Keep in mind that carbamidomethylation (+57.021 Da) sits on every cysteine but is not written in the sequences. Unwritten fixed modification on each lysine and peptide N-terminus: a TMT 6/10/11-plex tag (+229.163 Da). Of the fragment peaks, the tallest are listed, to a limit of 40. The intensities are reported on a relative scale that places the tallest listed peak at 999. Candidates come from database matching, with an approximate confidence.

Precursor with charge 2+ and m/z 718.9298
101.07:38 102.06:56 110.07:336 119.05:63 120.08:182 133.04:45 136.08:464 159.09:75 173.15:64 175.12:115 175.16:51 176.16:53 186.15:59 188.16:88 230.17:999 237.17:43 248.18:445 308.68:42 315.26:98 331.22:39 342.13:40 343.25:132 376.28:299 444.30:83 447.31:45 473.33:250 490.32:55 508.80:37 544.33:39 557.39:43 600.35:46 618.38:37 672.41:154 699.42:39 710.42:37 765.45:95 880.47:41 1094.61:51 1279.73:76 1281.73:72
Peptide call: LTLDFQNK
Estimated probability: 99%
Mods: only the fixed ones
Precursor error: +0.7 ppm
Matched intensity: 47%
Cleavages seen: 7 of 7
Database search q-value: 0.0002
Source protein: Apolipoprotein B (APOB, E1BNR0)
Residues: 1089-1096
Protein's organism: Bos taurus
Neutral mass: 1435.845 Da
Peaks accounted for:
ion	m/z
y1 +K	376.28
y2 +N	490.32
y3 +Q	618.38
y4 +F	765.45
y5 +D	880.47
y7 +TL	1094.61
b1 +L	343.25
b2 +T	444.30
b3 +L	557.39
b4 +D	672.41
a1	315.26
precursor-17^2	710.42
imm(Q)	101.07
imm(F)	120.08
whole tag	230.17

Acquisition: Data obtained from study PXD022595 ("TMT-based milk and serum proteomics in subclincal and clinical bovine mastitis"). Sample organism: Bos taurus. Protease used: trypsin. Recorded on Q Exactive.